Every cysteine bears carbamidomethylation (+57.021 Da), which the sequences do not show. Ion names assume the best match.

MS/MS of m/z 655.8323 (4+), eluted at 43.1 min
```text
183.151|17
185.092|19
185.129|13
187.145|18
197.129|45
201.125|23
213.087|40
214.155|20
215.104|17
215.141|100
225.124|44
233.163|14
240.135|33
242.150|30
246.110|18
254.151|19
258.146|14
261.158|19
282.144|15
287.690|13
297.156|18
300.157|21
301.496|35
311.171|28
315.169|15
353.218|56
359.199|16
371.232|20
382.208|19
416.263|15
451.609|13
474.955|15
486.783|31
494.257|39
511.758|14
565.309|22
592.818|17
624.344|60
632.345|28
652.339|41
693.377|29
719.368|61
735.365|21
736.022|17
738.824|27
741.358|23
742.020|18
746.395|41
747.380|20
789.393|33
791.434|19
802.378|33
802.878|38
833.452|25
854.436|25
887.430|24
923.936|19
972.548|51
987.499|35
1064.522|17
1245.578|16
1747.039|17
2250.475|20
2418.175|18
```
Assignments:
- 215.141: a2
- 225.124: b2-H2O
- 240.135: int(GVT-H2O)
- 246.110: int(TGS)
- 258.146: int(GVT)
- 282.144: b3-H2O
- 300.157: b3
- 494.257: y8++
- 565.309: y4
- 652.339: y5
- 741.358: y20+++
- 789.393: y6
- 802.378: y14++
- 802.878: y14++ isotope
- 923.936: y16-NH3++
- 987.499: y8
- 1245.578: y11
Peptide matches: {"ELGVTGSLFIKDDSGNPTHSFKDR": "very likely"}
Formula: C114H178N32O39; Calculated mass: 2619.2929 Da; Precursor error: +2.7 ppm; Cleavages seen: 8 of 23; Precursor neutral mass: 2619.300 Da

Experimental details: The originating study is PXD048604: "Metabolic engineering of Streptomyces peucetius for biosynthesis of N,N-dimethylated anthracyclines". Taxon: Streptomyces peucetius subsp. caesius. The digest was prepared with trypsin. Instrument = Q Exactive HF; fragmentation = HCD.